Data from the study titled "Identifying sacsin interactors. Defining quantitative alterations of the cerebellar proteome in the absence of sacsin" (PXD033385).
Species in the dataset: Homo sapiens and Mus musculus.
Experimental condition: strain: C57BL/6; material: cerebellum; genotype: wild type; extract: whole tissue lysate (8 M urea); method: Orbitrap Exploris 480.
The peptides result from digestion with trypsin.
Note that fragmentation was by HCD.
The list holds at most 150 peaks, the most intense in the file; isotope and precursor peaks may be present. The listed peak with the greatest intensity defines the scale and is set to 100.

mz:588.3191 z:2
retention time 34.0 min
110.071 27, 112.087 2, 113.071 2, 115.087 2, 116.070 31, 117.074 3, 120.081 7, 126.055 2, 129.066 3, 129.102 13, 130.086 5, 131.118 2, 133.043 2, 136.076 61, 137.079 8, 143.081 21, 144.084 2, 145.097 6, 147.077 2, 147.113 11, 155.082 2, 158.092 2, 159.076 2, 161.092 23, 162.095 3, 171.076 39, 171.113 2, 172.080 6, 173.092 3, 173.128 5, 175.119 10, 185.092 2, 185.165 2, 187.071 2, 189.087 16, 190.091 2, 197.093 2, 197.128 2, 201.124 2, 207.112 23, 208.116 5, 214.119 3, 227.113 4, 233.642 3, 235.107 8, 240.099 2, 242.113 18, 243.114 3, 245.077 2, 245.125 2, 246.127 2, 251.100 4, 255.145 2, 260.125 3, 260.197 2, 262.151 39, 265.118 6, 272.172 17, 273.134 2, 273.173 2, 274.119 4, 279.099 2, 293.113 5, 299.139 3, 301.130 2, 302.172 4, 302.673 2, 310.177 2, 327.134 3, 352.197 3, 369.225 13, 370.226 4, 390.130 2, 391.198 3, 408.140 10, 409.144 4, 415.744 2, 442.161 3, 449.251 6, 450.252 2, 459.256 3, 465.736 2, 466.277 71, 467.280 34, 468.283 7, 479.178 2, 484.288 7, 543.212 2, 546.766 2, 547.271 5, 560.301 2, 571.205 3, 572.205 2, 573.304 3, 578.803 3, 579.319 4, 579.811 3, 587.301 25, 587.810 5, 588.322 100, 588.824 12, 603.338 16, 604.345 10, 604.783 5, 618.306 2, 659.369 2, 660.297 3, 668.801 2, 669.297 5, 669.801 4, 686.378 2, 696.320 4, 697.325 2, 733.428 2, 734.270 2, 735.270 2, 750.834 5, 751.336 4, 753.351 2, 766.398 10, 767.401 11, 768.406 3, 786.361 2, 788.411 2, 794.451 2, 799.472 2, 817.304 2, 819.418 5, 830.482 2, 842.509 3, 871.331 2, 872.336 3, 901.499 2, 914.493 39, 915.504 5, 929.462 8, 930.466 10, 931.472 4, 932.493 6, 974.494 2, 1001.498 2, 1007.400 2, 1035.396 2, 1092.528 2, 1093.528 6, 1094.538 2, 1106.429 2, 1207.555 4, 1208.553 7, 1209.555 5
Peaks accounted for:
m/z 175.12: y1 +R
m/z 262.15: y2 +S
m/z 603.34: y5 +IID
m/z 302.17: y5^2
m/z 819.42: y7 +SE
m/z 932.49: y8 +I
m/z 573.30: b5
m/z 686.38: b6 +I
m/z 799.47: b7 +I
m/z 914.49: b8 +D
m/z 158.09: y1-NH3
m/z 245.13: y2-NH3
m/z 227.11: b2-NH3
m/z 579.32: precursor-H2O^2
m/z 579.81: precursor-NH3^2
m/z 588.32: precursor^2
m/z 112.09: R-NH3 immonium
m/z 302.67: y5^2 13C
m/z 588.82: precursor^2 13C
m/z 604.35: y5 13C
m/z 915.50: b8 13C
Proposed sequence: SRISEIIDSR
Certainty: 0.98
Modified residues: none | Calculated monoisotopic mass: 1174.6306 Da | Share of listed intensity explained: 25% | Backbone bonds with an ion: 7 of 9 | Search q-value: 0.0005
Looks chimeric with: STAYEDYYYHPPPR, 3+, precursor 586.93. Ions: b2 189.09, b3 260.13, y2 272.17, y3 369.23, y4 466.28, y6 766.40, y7 929.46, y8 1092.53, y9 1207.56